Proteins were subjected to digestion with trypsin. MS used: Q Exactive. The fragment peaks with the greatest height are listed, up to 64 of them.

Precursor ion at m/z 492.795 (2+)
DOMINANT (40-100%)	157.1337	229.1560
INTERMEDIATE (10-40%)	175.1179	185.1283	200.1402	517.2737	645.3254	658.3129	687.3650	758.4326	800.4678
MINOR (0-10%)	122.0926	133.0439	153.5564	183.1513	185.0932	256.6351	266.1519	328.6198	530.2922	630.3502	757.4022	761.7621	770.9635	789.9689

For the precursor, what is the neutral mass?
Take the m/z, subtract 1.00728, multiply what remains by 2, and you get 983.575 Da.

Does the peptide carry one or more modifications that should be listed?
No modification to report.

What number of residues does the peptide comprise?
Length: 10 residues.

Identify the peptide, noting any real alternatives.
AILGIGVGER, probability 99%

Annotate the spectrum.
175.1179: y1; 517.2737: y5; 630.3502: y6; 687.3650: y7; 800.4678: y8; 185.1283: b2; 157.1337: a2

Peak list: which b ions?
b2.

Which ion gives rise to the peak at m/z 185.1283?
Peak at m/z 185.1283, assigned b2: the first 2 residues (AI), charge 1+.